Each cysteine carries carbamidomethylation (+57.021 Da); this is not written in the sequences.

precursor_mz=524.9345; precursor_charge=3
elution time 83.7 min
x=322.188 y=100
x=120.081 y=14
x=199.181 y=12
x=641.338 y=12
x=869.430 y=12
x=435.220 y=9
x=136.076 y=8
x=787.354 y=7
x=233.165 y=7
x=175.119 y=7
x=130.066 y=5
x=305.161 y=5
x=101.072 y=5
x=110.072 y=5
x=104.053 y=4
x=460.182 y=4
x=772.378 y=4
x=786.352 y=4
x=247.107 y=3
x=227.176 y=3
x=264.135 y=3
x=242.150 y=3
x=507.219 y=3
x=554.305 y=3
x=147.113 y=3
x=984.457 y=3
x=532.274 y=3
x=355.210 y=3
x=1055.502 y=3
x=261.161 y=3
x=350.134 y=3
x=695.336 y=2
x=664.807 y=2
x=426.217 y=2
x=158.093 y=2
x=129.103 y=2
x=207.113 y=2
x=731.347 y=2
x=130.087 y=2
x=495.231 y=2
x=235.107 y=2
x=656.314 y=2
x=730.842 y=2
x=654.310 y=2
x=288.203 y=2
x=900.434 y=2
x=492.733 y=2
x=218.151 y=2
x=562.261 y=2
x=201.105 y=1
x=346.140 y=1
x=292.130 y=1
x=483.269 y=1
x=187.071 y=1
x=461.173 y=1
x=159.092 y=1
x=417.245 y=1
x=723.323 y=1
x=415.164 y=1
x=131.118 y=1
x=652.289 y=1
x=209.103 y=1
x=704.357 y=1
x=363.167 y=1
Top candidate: LLQYADPMSAQHAK
Probability: 99%
Mods: none
Mass error: +3.2 ppm
Bond coverage: 11 of 13
Order not fixed by the main ion series: Q3-Y4
What each peak is:
x=322.188 y=100 <?>
x=120.081 y=14 <?>
x=199.181 y=12 <a_2>
x=641.338 y=12 <y_6>
x=869.430 y=12 <y_8>
x=435.220 y=9 <y_8++>
x=136.076 y=8 <imm. Y>
x=787.354 y=7 <?>
x=233.165 y=7 <?>
x=175.119 y=7 <?>
x=130.066 y=5 <?>
x=305.161 y=5 <?>
x=101.072 y=5 <imm. Q>
x=110.072 y=5 <imm. H>
x=104.053 y=4 <imm. M>
x=460.182 y=4 <?>
x=772.378 y=4 <y_7>
x=786.352 y=4 <?>
x=247.107 y=3 <?>
x=227.176 y=3 <b_2>
x=264.135 y=3 <?>
x=242.150 y=3 <?>
x=507.219 y=3 <?>
x=554.305 y=3 <y_5>
x=147.113 y=3 <y_1>
x=984.457 y=3 <y_9>
x=532.274 y=3 <?>
x=355.210 y=3 <y_3>
x=1055.502 y=3 <y_10>
x=261.161 y=3 <?>
x=350.134 y=3 <internal YAD>
x=695.336 y=2 <?>
x=664.807 y=2 <y_12-H2O++>
x=426.217 y=2 <y_8-H2O++>
x=158.093 y=2 <?>
x=129.103 y=2 <y_1-H2O>
x=207.113 y=2 <?>
x=731.347 y=2 <?>
x=130.087 y=2 <y_1-NH3>
x=495.231 y=2 <?>
x=235.107 y=2 <?>
x=656.314 y=2 <?>
x=730.842 y=2 <?>
x=654.310 y=2 <?>
x=288.203 y=2 <?>
x=900.434 y=2 <?>
x=492.733 y=2 <y_9++>
x=218.151 y=2 <y_2>
x=562.261 y=2 <?>
x=201.105 y=1 <?>
x=346.140 y=1 <?>
x=292.130 y=1 <?>
x=483.269 y=1 <y_4>
x=187.071 y=1 <?>
x=461.173 y=1 <?>
x=159.092 y=1 <?>
x=417.245 y=1 <?>
x=723.323 y=1 <?>
x=415.164 y=1 <internal ADPM>
x=131.118 y=1 <?>
x=652.289 y=1 <internal PMSAQH>
x=209.103 y=1 <?>
x=704.357 y=1 <b_6>
x=363.167 y=1 <internal QYA>

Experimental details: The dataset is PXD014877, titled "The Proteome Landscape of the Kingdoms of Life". Sample conditions: organism: Gallus gallus; fraction: high-pH fraction 7. The proteins were cleaved with trypsin. Acquired on Q Exactive with HCD.